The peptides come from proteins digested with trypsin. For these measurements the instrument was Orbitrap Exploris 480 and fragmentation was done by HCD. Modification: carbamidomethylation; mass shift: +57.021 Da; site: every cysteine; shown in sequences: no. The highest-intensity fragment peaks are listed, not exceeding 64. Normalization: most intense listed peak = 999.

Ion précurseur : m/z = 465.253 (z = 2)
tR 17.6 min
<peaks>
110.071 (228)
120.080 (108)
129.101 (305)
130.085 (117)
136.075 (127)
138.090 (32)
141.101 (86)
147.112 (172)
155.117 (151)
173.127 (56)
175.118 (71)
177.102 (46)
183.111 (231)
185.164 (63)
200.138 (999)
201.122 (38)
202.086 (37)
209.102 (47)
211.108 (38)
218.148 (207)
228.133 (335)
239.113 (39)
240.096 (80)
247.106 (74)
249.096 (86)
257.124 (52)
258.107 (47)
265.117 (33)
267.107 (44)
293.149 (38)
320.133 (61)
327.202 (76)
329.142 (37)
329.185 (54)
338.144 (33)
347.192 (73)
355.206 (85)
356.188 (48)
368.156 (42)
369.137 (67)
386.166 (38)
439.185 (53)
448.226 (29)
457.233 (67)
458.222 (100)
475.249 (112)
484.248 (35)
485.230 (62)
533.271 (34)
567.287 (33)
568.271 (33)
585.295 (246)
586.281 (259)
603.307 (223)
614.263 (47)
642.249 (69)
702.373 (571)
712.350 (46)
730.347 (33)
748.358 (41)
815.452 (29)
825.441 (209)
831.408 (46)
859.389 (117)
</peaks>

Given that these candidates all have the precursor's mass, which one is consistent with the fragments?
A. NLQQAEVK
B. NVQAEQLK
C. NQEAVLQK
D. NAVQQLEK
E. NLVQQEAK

E.

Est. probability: 99%
Fragment matches:
m/z 129.101: y1-H2O
m/z 130.085: y1-NH3
m/z 147.112: y1
m/z 200.138: a2
m/z 201.122: y2-NH3
m/z 211.108: b2-NH3
m/z 218.148: y2
m/z 228.133: b2
m/z 240.096: int QE-H2O
m/z 257.124: int QQ
m/z 258.107: int QE
m/z 293.149: y5-H2O(2+)
m/z 327.202: b3
m/z 329.142: int QEA
m/z 347.192: y3
m/z 356.188: int VQQ
m/z 368.156: int QQE-H2O
m/z 386.166: int QQE
m/z 457.233: y4-H2O
m/z 458.222: y4-NH3
m/z 475.249: y4
m/z 485.230: int VQQE
m/z 585.295: y5-H2O
m/z 586.281: y5-NH3
m/z 603.307: y5
m/z 702.373: y6
m/z 815.452: y7